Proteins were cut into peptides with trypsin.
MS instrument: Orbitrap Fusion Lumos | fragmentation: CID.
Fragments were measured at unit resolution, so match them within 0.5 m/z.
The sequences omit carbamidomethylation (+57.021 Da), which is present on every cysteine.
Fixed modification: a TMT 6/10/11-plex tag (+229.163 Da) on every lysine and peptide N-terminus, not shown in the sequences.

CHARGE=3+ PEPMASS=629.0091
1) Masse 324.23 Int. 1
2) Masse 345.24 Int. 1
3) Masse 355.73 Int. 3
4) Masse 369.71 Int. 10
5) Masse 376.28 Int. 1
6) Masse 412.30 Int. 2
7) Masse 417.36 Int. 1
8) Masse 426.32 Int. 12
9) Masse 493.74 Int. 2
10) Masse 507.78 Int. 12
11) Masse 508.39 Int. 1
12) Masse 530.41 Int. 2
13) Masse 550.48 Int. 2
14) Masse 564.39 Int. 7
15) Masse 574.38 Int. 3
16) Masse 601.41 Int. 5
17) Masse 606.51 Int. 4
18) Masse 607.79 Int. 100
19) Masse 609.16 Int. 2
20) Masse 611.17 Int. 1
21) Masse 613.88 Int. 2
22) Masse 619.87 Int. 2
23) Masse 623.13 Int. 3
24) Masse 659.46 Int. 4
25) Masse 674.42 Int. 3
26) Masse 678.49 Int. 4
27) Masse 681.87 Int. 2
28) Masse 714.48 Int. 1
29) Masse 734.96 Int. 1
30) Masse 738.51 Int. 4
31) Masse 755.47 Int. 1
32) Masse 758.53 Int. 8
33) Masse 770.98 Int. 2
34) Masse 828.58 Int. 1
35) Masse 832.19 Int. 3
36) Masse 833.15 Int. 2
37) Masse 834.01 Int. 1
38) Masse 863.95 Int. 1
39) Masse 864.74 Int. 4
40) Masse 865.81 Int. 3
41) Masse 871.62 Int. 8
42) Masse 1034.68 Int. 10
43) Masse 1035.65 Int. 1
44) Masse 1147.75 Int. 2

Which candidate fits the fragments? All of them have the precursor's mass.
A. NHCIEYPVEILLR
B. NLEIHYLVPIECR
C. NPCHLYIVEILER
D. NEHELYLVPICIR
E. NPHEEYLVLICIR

Candidate C: NPCHLYIVEILER.

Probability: 0.90
Interpreted peaks:
- b4++, 369.71
- b5++, 426.32
- b6++, 507.78
- y4+, 530.41
- b7++, 564.39
- y9++, 574.38
- b3+, 601.41
- b8++, 613.88
- prec-H2O+++, 623.13
- y5+, 659.46
- b9++, 678.49
- b4+, 738.51
- y6+, 758.53
- y7+, 871.62
- y8+, 1034.68
- y8+ isotope, 1035.65
- y9+, 1147.75